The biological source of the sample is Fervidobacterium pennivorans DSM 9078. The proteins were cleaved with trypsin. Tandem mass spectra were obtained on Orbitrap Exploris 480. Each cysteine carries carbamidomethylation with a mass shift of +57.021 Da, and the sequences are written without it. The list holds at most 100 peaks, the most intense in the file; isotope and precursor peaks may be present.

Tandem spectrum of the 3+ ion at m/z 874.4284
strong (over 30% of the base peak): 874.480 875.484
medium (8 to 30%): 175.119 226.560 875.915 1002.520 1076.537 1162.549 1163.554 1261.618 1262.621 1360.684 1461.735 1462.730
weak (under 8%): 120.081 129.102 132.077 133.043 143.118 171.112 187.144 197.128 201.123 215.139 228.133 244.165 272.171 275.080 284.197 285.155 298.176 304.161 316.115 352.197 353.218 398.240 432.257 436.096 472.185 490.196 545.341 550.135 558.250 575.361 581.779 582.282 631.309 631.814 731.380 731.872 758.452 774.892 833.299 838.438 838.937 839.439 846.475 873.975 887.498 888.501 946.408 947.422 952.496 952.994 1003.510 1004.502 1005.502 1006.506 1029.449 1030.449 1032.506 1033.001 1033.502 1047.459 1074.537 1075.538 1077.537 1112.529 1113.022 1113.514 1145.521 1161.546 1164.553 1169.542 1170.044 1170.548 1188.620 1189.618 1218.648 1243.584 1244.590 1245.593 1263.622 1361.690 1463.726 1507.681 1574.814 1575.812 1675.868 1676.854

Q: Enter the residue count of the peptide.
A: Number of residues: 22.

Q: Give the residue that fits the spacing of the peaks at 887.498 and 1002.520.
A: The step is 115.022; aspartate (D) has residue mass 115.027 and matches it.

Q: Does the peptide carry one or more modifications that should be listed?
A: No, none.

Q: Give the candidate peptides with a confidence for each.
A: LGINCCDITITVVCDENVIKER
Estimated confidence: very high, 99%

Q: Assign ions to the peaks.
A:
* 1162.549 = y9+
* 1261.618 = y10+
* 1461.735 = y12+
* 1262.621 = y10+ 13C
* 1163.554 = y9+ 13C
* 1462.730 = y12+ 13C
* 1002.520 = y8+
* 175.119 = y1+
* 838.438 = y14++
* 1164.553 = y9+ 13C2
* 1263.622 = y10+ 13C2
* 887.498 = y7+
* 1463.726 = y12+ 13C2
* 631.309 = y10++
* 838.937 = y14++ 13C
* 143.118 = a2+
* 171.112 = b2+
* 545.341 = y4+
* 432.257 = y3+
* 1033.001 = y17++ 13C
* 1029.449 = b9-H2O+
* 1032.506 = y17++
* 1675.868 = y14+
* 398.240 = b4+
* 1244.590 = y10-NH3+
* 758.452 = y6+
* 1243.584 = b11-H2O+
* 581.779 = y9++
* 215.139 = IT internal
* 550.135 = NCCD internal
* 1047.459 = b9+
* 133.043 = imm(C(cam))
* 731.380 = y12++
* 436.096 = CCD internal
* 1574.814 = y13+
* 946.408 = b8+
* 839.439 = y14++ 13C2
* 275.080 = NC internal
* 187.144 = IT-CO internal
* 631.814 = y10++ 13C
* 1170.044 = y19++ 13C
* 1030.449 = b9-H2O+ 13C
* 1112.529 = y18++
* 1033.502 = y17++ 13C2
* 304.161 = y2+
* 1145.521 = y9-NH3+
* 952.496 = y16++
* 952.994 = y16++ 13C
* 1170.548 = y19++ 13C2
* 285.155 = GIN internal
* 888.501 = y7+ 13C
* 1113.022 = y18++ 13C
* 228.133 = IN internal
* 197.128 = IT-H2O internal
* 582.282 = y9++ 13C
* 1169.542 = y19++
* 201.123 = TV internal
* 1575.812 = y13+ 13C
* 284.197 = b3+
* 1245.593 = y10-NH3+ 13C
* 490.196 = CDIT internal

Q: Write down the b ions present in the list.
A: b2, b3, b4, b8 and b9.

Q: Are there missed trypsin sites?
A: missed=1; after K20.

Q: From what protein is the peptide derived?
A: Dephospho-CoA kinase (coaE, H9UDI6), residues 105 to 126.